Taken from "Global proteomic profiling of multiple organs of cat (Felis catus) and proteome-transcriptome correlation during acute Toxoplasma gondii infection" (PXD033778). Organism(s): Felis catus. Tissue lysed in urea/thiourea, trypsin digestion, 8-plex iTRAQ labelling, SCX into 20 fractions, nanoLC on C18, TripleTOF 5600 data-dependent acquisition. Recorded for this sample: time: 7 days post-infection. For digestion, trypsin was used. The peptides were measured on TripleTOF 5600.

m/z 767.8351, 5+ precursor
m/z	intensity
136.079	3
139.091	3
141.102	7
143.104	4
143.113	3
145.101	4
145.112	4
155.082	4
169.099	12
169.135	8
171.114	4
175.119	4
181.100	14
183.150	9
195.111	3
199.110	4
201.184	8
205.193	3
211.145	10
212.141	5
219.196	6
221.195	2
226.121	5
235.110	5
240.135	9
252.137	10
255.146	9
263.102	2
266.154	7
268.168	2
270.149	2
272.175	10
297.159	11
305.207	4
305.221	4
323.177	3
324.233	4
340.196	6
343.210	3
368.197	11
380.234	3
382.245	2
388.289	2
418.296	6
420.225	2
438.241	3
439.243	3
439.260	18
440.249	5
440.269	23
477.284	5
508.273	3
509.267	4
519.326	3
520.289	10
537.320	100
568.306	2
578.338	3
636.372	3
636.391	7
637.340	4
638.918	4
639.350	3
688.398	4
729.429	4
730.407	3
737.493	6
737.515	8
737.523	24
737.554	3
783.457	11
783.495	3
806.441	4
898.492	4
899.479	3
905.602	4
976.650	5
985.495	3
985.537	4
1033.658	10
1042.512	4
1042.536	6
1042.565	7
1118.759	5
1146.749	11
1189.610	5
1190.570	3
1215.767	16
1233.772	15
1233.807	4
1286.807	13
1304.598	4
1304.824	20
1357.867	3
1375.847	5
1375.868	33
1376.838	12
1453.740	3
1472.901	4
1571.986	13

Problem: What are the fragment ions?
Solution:
175.119: y1 +R
272.175: y2 +P
343.210: y3 +A
440.269: y4 +P
537.320: y5 +P
636.391: y6 +V
783.457: y7 +F
898.492: y8 +D
985.495: y9 +S
1042.536: y10 +G
1189.610: y11 +F
737.515: b1 +(+304.21)-K(+304.21)
905.602: b3 +PA
976.650: b4 +A
1033.658: b5 +G
1146.749: b6 +L
1233.772: b7 +S
1304.824: b8 +A
1375.847: b9 +A
1472.901: b10 +P
1571.986: b11 +V
255.146: y2-NH3
520.289: y5-NH3
1215.767: b7-H2O
1286.807: b8-H2O
1357.867: b9-H2O
1118.759: a6
141.102: internal PA-CO
169.099: internal PA
171.114: internal GL
183.150: internal PL-CO
199.110: internal PT
211.145: internal PL
226.121: internal GAP
235.110: internal DF-CO
240.135: internal PAA
263.102: internal DF
268.168: internal APV
297.159: internal PAAG
368.197: internal PAAGA
439.260: internal PLLD

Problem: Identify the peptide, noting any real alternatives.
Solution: (+304.21)-K(+304.21)PAAGLSAAPVPTAPAAGAPLLDFGSDFVPPAPR (confident)

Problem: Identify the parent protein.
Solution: Reticulon (RTN4, A0ABI7VS56), residues 59 to 92.

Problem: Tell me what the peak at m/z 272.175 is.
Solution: The signal at m/z 272.175 corresponds to y2, namely the last 2 residues (PR), charge 1+.

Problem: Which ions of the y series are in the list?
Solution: y1, y2, y3, y4, y5, y6, y7, y8, y9, y10 and y11.

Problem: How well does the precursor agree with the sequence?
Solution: By calculation the m/z is 767.8331, which means an error of +2.5 ppm.